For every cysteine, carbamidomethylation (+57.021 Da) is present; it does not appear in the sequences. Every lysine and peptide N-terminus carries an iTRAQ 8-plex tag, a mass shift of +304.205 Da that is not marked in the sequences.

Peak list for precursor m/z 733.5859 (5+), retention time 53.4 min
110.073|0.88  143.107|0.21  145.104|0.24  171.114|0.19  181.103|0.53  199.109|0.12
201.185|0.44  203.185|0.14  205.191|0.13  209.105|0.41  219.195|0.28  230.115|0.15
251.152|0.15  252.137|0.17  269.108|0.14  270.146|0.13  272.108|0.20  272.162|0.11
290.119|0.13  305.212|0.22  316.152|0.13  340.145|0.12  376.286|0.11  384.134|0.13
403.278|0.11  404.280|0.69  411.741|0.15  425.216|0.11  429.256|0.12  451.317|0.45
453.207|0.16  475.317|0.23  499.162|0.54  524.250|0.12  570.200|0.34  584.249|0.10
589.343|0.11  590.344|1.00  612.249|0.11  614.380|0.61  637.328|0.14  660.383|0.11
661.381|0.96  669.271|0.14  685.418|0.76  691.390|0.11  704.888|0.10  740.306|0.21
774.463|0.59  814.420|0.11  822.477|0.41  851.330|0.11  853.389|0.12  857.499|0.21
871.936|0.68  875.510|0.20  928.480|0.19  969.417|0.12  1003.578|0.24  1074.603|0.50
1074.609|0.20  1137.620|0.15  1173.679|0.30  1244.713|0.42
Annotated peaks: 110.073 -> H immonium | 171.114 -> internal AV | 199.109 -> internal PT | 209.105 -> internal AH | 230.115 -> internal TQ | 251.152 -> internal LH | 269.108 -> internal HM | 270.146 -> internal PTA | 272.108 -> internal AMS-H2O | 272.162 -> internal SAL | 290.119 -> internal AMS | 305.212 -> intact tag | 316.152 -> internal LSD | 340.145 -> internal AHM | 376.286 -> a1+ | 384.134 -> internal HMD | 404.280 -> b1+ | 411.741 -> y4++ | 451.317 -> y1+ | 453.207 -> internal SDLH | 475.317 -> b2+ | 499.162 -> internal HMDD | 590.344 -> b3+ | 614.380 -> y2+ | 661.381 -> b4+ | 685.418 -> y3+ | 691.390 -> b11++ | 704.888 -> y10++ | 774.463 -> b5+ | 814.420 -> b13++ | 822.477 -> y4+ | 857.499 -> b6-H2O+ | 871.936 -> b14++ | 875.510 -> b6+ | 928.480 -> b15++ | 1003.578 -> b7+ | 1074.609 -> b8+ | 1137.620 -> y7+ | 1173.679 -> b9+ | 1244.713 -> b10+
Potential peptides:
  VADALTQAVAHMDDLPTAMSALSDLHAYK (prob. 99%)
Elemental formula: C146[13C]14H259N41[15N]2O50S2
Calculated mass: 3662.8898 Da
Explained intensity: 73%
Neutral mass: 3662.893 Da
Stretches of unproven order: M12-D13, P16-M19, S20-L22, S23-L25

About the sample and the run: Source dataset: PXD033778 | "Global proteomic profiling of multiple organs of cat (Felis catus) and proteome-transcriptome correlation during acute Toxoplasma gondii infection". The sample was prepared from Felis catus. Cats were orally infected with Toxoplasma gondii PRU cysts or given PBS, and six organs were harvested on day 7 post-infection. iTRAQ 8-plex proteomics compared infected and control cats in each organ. Sample details: time: 7 days post-infection. Digest: trypsin. Acquired on TripleTOF 5600.